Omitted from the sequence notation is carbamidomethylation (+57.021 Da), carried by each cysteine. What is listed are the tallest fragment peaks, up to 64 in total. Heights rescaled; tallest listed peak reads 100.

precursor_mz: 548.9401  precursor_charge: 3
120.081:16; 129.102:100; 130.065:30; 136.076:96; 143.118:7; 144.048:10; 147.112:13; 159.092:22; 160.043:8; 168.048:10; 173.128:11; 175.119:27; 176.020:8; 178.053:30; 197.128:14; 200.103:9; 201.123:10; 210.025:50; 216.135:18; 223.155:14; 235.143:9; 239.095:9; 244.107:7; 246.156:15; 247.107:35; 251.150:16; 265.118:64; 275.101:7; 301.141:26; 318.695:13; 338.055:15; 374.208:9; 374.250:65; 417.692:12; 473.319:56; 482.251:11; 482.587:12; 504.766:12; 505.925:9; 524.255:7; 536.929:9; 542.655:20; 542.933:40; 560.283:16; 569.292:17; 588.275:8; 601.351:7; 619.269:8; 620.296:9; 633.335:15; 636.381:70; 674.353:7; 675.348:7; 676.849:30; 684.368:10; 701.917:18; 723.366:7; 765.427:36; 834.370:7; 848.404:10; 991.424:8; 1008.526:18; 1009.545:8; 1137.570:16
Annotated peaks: 175.119 y1 | 246.156 y2 | 374.250 y3 | 473.319 y4 | 636.381 y5 | 318.695 y5^2 | 765.427 y6 | 1008.526 y8 | 504.766 y8^2 | 1137.570 y9 | 569.292 y9^2 | 633.335 y10^2 | 676.849 y11^2 | 505.925 y12^3 | 374.208 y6-H2O^2 | 560.283 y9-H2O^2 | 275.101 b2-H2O | 619.269 b5-H2O | 991.424 b8-H2O | 265.118 a2 | 542.933 prec-H2O^3 | 216.135 int. SK | 244.107 int. GW | 136.076 immonium Y | 159.092 immonium W
Candidate peptides:
* EYSKEGWEYVKAR: 0.99
Modifications: none
Monoisotopic mass: 1643.7944 Da
Precursor error: +2.5 ppm
Intensity explained: 53%
Bond coverage: 11 of 12
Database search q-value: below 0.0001
Source protein: MICOS complex subunit MIC13 (MICOS13, Q5XKP0)
Taxon: Homo sapiens
Precursor neutral mass: 1643.798 Da
Order not shown by the fragments: G6-W7

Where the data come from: Species in the dataset: Homo sapiens and Mus musculus. Digest: trypsin. Data acquired on Q Exactive.